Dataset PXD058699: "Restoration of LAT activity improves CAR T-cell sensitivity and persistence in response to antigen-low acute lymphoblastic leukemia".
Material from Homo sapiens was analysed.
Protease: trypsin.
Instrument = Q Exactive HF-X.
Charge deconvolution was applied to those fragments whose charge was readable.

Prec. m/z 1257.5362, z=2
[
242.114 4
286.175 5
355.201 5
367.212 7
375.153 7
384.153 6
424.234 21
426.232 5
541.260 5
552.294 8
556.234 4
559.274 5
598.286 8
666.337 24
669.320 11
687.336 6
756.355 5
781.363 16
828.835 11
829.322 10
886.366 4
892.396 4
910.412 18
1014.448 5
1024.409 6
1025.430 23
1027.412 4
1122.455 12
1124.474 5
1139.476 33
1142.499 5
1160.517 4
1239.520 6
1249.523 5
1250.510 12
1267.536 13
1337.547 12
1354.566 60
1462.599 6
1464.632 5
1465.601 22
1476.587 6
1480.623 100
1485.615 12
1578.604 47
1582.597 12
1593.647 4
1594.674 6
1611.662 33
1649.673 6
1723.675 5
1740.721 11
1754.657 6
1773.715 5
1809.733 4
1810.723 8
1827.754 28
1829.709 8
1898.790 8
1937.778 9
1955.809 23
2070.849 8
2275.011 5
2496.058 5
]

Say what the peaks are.
ion	m/z
y3 +SEK(+4)	367.212
y4 +G	424.234
y5 +Q	552.294
y6 +N	666.337
y7 +D	781.363
y8 +E	910.412
y9 +D	1025.430
y10 +N	1139.476
y11 +Q	1267.536
y12 +S	1354.566
y14 +EQ	1611.662
y15 +E	1740.721
y16 +S	1827.754
y17 +A	1898.790
y18 +G	1955.809
y19 +D	2070.849
b3 +ALT	286.175
b6 +SAD	559.274
b8 +GA	687.336
b12	1160.517
y8-H2O	892.396
y10-NH3	1122.455
y11-H2O	1249.523
y11-NH3	1250.510
y12-NH3	1337.547
y13-H2O	1464.632
y13-NH3	1465.601
y14-H2O	1593.647
y15-NH3	1723.675
y16-H2O	1809.733
y16-NH3	1810.723
y18-H2O	1937.778
y19-NH3++	1027.412
b4-H2O	355.201
b5-H2O	426.232
b6-H2O	541.260
b7-H2O	598.286
b8-H2O	669.320
b9-H2O	756.355
b11-H2O	1014.448
b12-H2O	1142.499
int(TSAD)	375.153

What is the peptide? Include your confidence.
ALTSADGASEEQSQNDEDNQGSEK(+4)
Certainty: 99%

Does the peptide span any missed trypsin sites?
Missed cleavages: none.

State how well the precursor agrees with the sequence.
The computed m/z is 1257.5361; the error is therefore +0.1 ppm.

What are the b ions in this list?
b3, b6, b8 and b12.

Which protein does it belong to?
Small ribosomal subunit protein mS27 (MRPS27, Q92552), residues 289 to 312.